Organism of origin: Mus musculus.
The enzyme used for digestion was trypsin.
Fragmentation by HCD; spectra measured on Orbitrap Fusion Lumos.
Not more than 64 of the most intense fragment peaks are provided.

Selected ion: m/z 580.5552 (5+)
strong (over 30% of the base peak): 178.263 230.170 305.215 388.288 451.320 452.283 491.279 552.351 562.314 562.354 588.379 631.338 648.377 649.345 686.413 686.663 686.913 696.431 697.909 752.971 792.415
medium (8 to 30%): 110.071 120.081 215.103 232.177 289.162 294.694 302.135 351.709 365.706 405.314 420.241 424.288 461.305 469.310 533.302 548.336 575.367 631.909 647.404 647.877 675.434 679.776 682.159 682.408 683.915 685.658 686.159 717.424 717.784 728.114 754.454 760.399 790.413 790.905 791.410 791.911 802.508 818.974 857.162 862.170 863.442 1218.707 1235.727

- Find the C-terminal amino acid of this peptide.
  Lysine [K].

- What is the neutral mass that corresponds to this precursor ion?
  2897.740 Da, i.e. (m/z − 1.00728) × 5.

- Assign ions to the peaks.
  y1 +K[+304.2071] 451.320; y2 +H 588.379; y2++ 294.694; y3 +E 717.424; y4++ +K[+304.2071] 575.367; y5++ +L 631.909; y6++ +E 696.431; y7++ +L 752.971; y8++ +V 802.508; y10+++ +DK[+304.2071] 717.784; b1 +[+304.2071]-D 420.241; b2 +A 491.279; b3 +A 562.314; b4 +S 649.345; b6 +VD 863.442; b7++ +K[+304.2071] 648.377; b8++ +V 697.909; b9++ +L 754.454; b10++ +E 818.974; b12+++ +LK[+304.2071] 728.114; b4-H2O 631.338; int(VD) 215.103; int(SVD) 302.135; int(DK[+304.2071]) 548.336; int(K[+304.2071]E) 562.354; int(VDK[+304.2071]) 647.404; int(ELK[+304.2071]) 675.434; imm(H) 110.071; tag ion 305.215

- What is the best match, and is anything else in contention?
  [+304.2071]-DAASVDK[+304.2071]VLELK[+304.2071]EHK[+304.2071]
Probability: 99%

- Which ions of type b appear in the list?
  b1, b2, b3, b4, b6, b7, b8, b9, b10 and b12.

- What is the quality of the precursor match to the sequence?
  Calculation gives m/z 580.5539, hence an error of +2.2 ppm.

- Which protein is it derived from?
  Heterogeneous nuclear ribonucleoprotein D-like (Hnrnpdl, Q9Z130), residues 79 to 93.

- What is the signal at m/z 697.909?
  The peak at m/z 697.909 is the ion b8++, which here means the first 8 residues (DAASVDKV), charge 2+.